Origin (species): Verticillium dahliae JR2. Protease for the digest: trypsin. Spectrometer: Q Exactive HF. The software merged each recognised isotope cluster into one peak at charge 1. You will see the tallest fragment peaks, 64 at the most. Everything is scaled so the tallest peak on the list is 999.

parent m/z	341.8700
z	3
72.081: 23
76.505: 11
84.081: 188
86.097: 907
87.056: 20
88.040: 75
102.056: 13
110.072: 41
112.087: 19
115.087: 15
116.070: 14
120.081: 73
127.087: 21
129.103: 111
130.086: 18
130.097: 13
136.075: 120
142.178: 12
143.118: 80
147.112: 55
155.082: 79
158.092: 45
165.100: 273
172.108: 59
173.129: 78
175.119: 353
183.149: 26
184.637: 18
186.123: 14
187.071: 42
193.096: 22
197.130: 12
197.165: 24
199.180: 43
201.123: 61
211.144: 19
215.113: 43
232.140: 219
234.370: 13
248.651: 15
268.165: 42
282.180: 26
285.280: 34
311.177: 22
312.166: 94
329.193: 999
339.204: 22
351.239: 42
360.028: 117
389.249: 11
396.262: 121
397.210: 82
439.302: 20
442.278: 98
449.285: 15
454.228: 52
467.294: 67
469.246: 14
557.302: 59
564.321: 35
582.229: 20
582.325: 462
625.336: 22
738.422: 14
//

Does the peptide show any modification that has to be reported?
No, nothing to report.

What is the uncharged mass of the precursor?
1022.588 Da, the result of (m/z minus 1.00728) times 3.

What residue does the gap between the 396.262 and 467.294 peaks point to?
The gap is 71.032, which matches alanine (A), residue mass 71.037.

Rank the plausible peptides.
KGPLADLPGR (very strong)

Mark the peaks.
175.119 [y1 +R], 232.140 [y2 +G], 329.193 [y3 +P], 165.100 [y3²⁺], 442.278 [y4 +L], 557.302 [y5 +D], 186.123 [b2 +KG], 396.262 [b4 +PL], 467.294 [b5 +A], 582.325 [b6 +D], 158.092 [y1-NH3], 215.113 [y2-NH3], 312.166 [y3-NH3], 449.285 [b5-H2O], 339.204 [b7-H2O²⁺], 439.302 [a5], 127.087 [internal GP-CO], 155.082 [internal GP], 183.149 [internal PL-CO], 187.071 [internal AD], 211.144 [internal PL], 268.165 [internal GPL], 282.180 [internal PLA], 397.210 [internal PLAD], 84.081 [Imm-K-NH3], 86.097 [Imm-L/I], 88.040 [Imm-D], 112.087 [Imm-R-NH3]